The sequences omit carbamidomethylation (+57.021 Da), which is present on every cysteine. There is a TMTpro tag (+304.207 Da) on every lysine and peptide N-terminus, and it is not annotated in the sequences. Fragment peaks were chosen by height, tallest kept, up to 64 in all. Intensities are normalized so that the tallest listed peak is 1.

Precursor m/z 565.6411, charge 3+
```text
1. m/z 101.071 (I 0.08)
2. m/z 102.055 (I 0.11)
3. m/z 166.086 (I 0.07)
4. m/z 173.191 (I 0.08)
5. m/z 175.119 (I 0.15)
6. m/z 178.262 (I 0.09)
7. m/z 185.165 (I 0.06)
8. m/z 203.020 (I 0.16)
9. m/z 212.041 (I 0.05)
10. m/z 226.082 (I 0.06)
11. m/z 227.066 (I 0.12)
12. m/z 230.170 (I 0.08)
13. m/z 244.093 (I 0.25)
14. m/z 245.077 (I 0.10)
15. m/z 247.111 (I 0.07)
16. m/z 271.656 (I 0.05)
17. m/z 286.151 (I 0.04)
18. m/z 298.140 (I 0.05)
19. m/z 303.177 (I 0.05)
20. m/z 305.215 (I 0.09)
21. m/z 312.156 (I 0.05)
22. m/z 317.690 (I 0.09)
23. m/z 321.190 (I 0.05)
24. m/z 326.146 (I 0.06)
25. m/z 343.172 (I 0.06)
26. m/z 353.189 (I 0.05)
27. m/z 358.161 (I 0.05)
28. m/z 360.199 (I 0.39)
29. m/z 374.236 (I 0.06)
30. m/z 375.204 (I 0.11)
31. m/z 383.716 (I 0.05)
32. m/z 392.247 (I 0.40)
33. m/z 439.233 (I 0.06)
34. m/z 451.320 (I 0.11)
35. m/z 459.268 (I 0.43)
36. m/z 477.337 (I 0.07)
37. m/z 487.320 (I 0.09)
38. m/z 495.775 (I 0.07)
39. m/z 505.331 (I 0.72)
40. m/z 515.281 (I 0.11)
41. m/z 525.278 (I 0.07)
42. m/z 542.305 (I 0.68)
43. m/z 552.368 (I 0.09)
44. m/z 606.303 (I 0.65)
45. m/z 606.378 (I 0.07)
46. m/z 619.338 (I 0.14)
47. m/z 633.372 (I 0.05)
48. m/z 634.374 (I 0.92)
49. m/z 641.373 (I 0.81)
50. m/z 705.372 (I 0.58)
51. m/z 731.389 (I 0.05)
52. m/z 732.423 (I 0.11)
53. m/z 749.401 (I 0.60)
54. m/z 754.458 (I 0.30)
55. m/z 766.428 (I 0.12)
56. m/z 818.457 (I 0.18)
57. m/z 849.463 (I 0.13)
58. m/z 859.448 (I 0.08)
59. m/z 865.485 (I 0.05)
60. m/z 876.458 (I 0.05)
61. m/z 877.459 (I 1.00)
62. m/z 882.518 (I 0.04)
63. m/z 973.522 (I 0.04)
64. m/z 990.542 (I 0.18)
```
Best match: SLEDQLVM(ox)VGQR (99%)
Formula: C65[13C]7H124N18[15N]2O24S; Theoretical neutral mass: 1693.8994 Da; Matched intensity: 82%; Bonds covered: 11 of 11; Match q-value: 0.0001; Order not shown by the fragments: none
Fragment ions: 877.459 b5, 634.374 b3, 641.373 y6-64, 505.331 b2, 542.305 y5-64, 606.303 y5, 749.401 b4, 705.372 y6, 459.268 y4, 392.247 b1, 360.199 y3, 754.458 y7-64, 244.093 internal-DQ, 990.542 b6, 818.457 y7, 175.119 y1, 849.463 a5, 227.066 internal-ED-18, 102.055 imm. E, 245.077 internal-ED, 487.320 b2-18, 305.215 intact tag, 859.448 b5-18, 101.071 imm. Q, 477.337 a2, 247.111 internal-VM(ox), 606.378 a3, 343.172 y3-17, 731.389 b4-18, 303.177 y2, 321.190 y6-64^2, 358.161 internal-LED, 353.189 y6^2, 286.151 y2-17, 973.522 b6-17, 882.518 y8-64

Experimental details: Sampled organism(s): Mus musculus. Experimental condition: material: heart. Digestion was done with trypsin. Fragment spectra were generated by HCD and measured on Orbitrap Fusion Lumos.